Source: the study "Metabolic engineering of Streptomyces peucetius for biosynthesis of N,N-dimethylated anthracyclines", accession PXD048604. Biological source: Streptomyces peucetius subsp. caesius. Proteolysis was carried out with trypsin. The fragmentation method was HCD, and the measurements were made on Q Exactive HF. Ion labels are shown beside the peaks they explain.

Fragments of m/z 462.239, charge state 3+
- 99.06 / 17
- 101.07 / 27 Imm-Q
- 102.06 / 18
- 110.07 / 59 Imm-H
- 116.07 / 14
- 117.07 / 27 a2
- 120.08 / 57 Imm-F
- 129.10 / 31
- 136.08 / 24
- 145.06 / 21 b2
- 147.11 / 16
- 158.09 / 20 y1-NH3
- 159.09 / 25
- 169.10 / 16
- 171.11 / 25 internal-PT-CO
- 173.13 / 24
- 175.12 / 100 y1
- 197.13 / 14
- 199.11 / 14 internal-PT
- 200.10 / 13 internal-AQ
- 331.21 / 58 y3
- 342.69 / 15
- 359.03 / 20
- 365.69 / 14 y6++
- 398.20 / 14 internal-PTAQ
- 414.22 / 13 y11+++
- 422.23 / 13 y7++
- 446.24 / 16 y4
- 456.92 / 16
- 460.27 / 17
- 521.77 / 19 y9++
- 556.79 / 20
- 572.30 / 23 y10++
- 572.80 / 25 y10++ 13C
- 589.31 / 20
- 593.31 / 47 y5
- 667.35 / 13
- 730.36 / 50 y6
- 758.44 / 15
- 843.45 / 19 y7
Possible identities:
- GSPTAQLHFDGVR [0.99]
Calculated mass: 1383.6895 Da
Source protein: Acyl-CoA dehydrogenase family protein (OGH68_05850, A0ABY6I230)
Position in protein: 213-225
Taxon: Streptomyces peucetius
Observed mass: 1383.695 Da
Residues whose order the peaks leave open: G1-S2, A5-Q6, G11-V12